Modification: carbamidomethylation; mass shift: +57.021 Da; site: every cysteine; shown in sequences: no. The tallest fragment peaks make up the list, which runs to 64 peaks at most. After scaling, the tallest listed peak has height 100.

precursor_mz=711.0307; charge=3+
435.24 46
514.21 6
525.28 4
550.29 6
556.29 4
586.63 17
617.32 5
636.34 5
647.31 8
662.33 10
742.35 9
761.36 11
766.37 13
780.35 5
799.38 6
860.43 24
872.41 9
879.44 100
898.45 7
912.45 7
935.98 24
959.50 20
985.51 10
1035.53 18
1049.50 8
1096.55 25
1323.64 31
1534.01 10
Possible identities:
#1 YPLPQGEIHHVVNPDPYR (confidence 0.99)
Modified residues: none
Calculated mass: 2130.0647 Da
Mass error: +2.6 ppm
Precursor neutral mass: 2130.070 Da
Order not shown by the fragments: Y1-P2, P4-I8, P14-D15, P16-R18
Peak annotations:
m/z 435.24: y3
m/z 586.63: y15^3
m/z 617.32: y10^2
m/z 636.34: b11^2
m/z 647.31: y5
m/z 662.33: internal PQGEIH
m/z 761.36: y6
m/z 860.43: y7
m/z 879.44: y15^2
m/z 898.45: b8
m/z 935.98: y16^2
m/z 959.50: y8
m/z 1035.53: b9
m/z 1096.55: y9

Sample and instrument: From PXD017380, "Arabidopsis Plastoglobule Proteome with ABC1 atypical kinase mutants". The sample was obtained from Arabidopsis thaliana. Sample conditions: strain: Col-0; time: 2.5 weeks growth; medium: soil, 16 hour photoperiod. Proteins were digested with trypsin. The spectra were recorded on Q Exactive.